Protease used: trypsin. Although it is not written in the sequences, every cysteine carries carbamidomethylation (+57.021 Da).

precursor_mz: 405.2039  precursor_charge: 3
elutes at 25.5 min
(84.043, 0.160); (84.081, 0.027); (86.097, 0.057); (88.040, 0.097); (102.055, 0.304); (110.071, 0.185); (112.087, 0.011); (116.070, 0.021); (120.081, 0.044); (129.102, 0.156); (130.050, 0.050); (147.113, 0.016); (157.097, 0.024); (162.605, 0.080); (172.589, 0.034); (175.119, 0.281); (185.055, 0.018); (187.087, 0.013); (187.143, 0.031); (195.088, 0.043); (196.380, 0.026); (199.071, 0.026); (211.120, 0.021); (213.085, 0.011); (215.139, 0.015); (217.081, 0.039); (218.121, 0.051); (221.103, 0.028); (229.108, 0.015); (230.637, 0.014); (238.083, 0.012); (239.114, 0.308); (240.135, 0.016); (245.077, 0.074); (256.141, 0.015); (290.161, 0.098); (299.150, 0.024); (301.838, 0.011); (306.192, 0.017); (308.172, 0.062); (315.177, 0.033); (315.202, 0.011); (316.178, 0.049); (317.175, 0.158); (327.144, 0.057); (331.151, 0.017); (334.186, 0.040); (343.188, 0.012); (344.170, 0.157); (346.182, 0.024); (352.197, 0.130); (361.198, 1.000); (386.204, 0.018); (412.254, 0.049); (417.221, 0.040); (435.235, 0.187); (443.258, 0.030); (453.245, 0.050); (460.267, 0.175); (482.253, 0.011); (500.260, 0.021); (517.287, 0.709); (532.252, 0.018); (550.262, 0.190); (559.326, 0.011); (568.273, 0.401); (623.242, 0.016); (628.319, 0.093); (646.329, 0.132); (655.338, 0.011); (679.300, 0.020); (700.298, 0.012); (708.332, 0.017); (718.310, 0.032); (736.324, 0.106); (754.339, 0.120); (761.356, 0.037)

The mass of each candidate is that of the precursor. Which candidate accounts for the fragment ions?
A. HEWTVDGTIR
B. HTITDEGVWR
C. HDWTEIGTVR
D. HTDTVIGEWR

Result: B, HTITDEGVWR. The number of matched b and y ions is 1 for A, 12 for B, 1 for C and 3 for D.

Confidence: 99%
Peaks accounted for:
  175.119 y1
  361.198 y2
  460.267 y3
  230.637 y3²⁺
  517.287 y4
  646.329 y5
  761.356 y6
  239.114 b2
  352.197 b3
  453.245 b4
  568.273 b5
  754.339 b7
  343.188 y2-H2O
  344.170 y2-NH3
  172.589 y2-NH3²⁺
  500.260 y4-NH3
  628.319 y5-H2O
  221.103 b2-H2O
  334.186 b3-H2O
  435.235 b4-H2O
  218.121 b4-H2O²⁺
  550.262 b5-H2O
  679.300 b6-H2O
  736.324 b7-H2O
  211.120 a2
  129.102 int. GV-CO
  157.097 int. GV
  187.143 int. TI-CO
  199.071 int. TD-H2O
  215.139 int. TI
  217.081 int. TD
  245.077 int. DE
  84.043 imm E-H2O
  86.097 imm L/I
  88.040 imm D
  102.055 imm E
  110.071 imm H
  112.087 imm R-NH3